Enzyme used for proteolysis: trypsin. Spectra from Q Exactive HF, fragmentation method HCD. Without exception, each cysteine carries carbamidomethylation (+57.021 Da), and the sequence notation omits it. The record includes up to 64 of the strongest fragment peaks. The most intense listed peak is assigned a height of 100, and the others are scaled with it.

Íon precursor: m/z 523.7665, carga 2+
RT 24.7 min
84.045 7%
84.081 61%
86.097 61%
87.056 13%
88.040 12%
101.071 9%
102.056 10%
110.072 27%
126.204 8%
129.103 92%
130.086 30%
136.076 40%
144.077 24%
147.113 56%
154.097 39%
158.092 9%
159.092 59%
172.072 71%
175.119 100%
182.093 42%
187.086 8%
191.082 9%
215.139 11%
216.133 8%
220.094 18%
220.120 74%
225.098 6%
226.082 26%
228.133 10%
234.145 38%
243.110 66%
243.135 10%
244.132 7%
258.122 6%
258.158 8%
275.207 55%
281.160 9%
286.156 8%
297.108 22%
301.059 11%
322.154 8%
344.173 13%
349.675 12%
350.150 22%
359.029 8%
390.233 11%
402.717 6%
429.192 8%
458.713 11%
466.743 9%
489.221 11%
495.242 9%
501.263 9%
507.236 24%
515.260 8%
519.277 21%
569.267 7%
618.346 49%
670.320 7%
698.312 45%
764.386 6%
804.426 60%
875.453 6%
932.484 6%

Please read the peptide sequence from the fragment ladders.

The precursor ion at m/z 523.7665 carries charge 2+, so its neutral mass is 1045.518 Da.

From a start of water plus a proton (19.018), the y ions read from the C-terminal end:
y1 147.113: +128.095 = K
y2 275.207: +128.094 = K
y3 390.233: +115.026 = D
y4 519.277: +129.044 = E
y5 618.346: +99.069 = V
y6 804.426: +186.080 = W
y7 875.453: +71.027 = A
y8 932.484: +57.031 = G
Taking the last y ion from MH+ leaves 114.04 = N

b ions, from the N-terminus, starting at a proton (1.007):
b2 172.072: +171.065 = a mass that would fit G + N
b3 243.110: +71.038 = A
b4 429.192: +186.082 = W

The match is the peptide NGAWVEDKK. Its calculated mass is 1045.519 Da.

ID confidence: 99%
What each peak is:
imm(E-18) 84.045
imm(K-17) 84.081
a1 87.056
imm(D) 88.040
imm(E) 102.056
y1-18 129.103
y1-17 130.086
a2 144.077
y1 147.113
imm(W) 159.092
b2 172.072
b3-18 225.098
b3-17 226.082
b3 243.110
y2 275.207
y3 390.233
y6^2 402.717
b4 429.192
y8^2 466.743
y4-18 501.263
precursor-17^2 515.260
y4 519.277
y5 618.346
y6 804.426
y7 875.453
y8 932.484